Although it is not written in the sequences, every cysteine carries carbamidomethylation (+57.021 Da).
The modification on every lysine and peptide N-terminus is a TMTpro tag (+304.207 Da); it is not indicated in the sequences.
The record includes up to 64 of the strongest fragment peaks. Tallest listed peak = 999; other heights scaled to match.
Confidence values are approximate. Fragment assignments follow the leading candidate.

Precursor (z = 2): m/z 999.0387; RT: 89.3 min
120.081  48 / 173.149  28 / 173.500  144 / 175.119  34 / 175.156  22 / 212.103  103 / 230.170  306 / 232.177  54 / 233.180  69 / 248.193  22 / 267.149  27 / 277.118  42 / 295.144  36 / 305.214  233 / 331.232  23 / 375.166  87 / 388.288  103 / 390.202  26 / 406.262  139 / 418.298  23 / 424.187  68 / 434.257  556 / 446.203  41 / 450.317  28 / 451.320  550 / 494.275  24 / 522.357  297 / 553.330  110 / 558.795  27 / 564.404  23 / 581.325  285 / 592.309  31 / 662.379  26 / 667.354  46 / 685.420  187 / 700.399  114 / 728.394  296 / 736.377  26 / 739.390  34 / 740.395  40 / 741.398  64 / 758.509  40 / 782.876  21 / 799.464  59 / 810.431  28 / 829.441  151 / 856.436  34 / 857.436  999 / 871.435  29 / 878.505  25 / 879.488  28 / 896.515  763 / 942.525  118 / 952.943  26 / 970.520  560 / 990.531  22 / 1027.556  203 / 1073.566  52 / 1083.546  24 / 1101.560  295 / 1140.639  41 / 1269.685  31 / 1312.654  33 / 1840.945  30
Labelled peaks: y1 +K = 451.320, y2 +A = 522.357, y3 +Y = 685.420, y4 +N = 799.464, y5 +P = 896.515, y6 +M = 1027.556, y7 +I = 1140.639, y8 +E = 1269.685, b1 +E = 434.257, b2 +F = 581.325, b3 +F = 728.394, b4 +E = 857.436, b5 +I = 970.520, b6 +M = 1101.560, b8 +PN = 1312.654, y5-NH3 = 879.488, b6-H2O = 1083.546, a1 = 406.262, a2 = 553.330, a3 = 700.399, a4 = 829.441, a5 = 942.525, a6 = 1073.566, precursor-NH3^2+ = 990.531, internal-PN = 212.103, internal-FF-CO = 267.149, internal-FE = 277.118, internal-FF = 295.144, internal-PNY = 375.166, internal-FEI = 390.202, internal-FFE = 424.187, internal-PNYA = 446.203, immonium F = 120.081, intact tag = 305.214
Ranking:
1) EFFEIMPNYAK	confident
Elemental formula: C82[13C]14H143N15[15N]4O24S; Share of listed intensity explained: 82%; Bond coverage: 10 of 10; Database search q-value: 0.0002; Taxon: Rattus norvegicus; Neutral mass: 1996.063 Da

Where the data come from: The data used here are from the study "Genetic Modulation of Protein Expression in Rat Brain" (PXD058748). The material is from Rattus norvegicus. Sample details: material: whole brain. Peptides were produced with trypsin as the protease. Tandem mass spectra were obtained on Orbitrap Fusion by means of HCD fragmentation.